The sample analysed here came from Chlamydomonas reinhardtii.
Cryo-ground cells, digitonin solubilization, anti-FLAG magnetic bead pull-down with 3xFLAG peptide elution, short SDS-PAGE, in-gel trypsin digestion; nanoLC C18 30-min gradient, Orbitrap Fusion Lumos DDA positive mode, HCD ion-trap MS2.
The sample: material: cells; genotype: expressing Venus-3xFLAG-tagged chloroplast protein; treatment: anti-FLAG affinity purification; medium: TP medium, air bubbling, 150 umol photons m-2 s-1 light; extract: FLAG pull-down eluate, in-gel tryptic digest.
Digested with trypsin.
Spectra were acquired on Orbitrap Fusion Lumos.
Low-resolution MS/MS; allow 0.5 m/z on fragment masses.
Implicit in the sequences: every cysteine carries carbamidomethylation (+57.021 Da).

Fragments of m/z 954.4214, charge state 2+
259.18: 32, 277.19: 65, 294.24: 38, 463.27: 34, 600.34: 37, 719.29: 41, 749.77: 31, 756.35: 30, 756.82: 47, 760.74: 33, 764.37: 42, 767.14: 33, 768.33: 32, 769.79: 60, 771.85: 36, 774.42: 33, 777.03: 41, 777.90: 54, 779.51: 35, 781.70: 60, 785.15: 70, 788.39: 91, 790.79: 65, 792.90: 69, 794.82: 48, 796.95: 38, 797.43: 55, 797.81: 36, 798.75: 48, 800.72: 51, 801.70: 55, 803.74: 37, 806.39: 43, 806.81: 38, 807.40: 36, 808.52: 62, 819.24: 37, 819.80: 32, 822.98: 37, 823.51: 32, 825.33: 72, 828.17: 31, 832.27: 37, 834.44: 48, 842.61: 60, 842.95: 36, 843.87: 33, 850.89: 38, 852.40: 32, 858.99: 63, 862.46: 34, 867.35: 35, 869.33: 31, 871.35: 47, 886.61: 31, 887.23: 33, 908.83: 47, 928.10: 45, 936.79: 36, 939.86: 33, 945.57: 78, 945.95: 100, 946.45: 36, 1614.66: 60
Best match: HRSSSGSSSSYGQHGSGSR
Assignment confidence: fairly confident
Other possibilities: nothing close
Modifications: none; Formula: C73H114N30O31; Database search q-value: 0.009; Protein match: Hornerin (HRNR, Q86YZ3)
Peak identities: y5 463.27 | y6 600.34 | y8 785.15 | y16++ 764.37 | y17 1614.66 | b2 294.24 | p-H2O++ 945.57